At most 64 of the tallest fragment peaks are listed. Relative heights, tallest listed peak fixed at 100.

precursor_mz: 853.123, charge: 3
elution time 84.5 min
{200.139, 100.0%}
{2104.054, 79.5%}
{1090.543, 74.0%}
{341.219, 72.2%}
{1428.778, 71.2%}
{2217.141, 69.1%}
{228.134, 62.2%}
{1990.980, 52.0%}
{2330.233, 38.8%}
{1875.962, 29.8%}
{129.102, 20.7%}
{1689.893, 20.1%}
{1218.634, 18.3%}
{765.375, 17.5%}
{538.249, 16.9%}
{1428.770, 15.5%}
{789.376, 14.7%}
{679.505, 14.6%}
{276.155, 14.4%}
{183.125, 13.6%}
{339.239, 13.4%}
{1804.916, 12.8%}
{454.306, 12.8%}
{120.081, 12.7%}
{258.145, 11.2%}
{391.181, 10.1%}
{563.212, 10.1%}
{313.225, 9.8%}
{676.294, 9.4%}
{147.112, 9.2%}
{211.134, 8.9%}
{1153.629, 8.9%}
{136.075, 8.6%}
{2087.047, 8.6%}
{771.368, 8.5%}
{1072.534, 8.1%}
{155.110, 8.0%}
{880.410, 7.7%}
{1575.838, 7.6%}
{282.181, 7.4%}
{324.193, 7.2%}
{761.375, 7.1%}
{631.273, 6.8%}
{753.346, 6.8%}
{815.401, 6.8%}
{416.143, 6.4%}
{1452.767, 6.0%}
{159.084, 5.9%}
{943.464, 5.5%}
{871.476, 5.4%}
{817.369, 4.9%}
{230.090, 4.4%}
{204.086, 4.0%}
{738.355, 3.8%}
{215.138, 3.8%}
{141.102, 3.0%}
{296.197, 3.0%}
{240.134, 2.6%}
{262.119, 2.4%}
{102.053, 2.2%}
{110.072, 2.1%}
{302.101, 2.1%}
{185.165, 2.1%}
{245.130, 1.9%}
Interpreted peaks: 120.08 Imm-F, 129.10 y_1-H2O, 147.11 y_1, 200.14 a_2, 228.13 b_2, 245.13 internal FP, 258.15 y_2-H2O, 262.12 internal NF, 276.16 y_2, 302.10 internal DAD, 313.23 a_3, 324.19 b_3-NH3, 339.24 internal PIK, 341.22 b_3, 391.18 y_3, 416.14 internal DADN, 454.31 b_4, 538.25 y_4, 765.38 y_6, 880.41 y_7, 1072.53 y_9-H2O, 1090.54 y_9, 1218.63 y_10, 1428.77 y_12, 1575.84 y_13, 1689.89 y_14, 1804.92 y_15, 1875.96 y_16, 1990.98 y_17, 2087.05 y_18-NH3, 2104.05 y_18, 2217.14 y_19, 2330.23 y_20
Possible identities:
  NLLLLDADNFPIKPLDNIFDEK (0.99)
Modified residues: none
Molecular formula: C118H185N27O36
Share of listed intensity explained: 76%
Bonds covered: 17 of 21
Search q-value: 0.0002
Neutral mass: 2556.347 Da

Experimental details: The sample was digested using trypsin.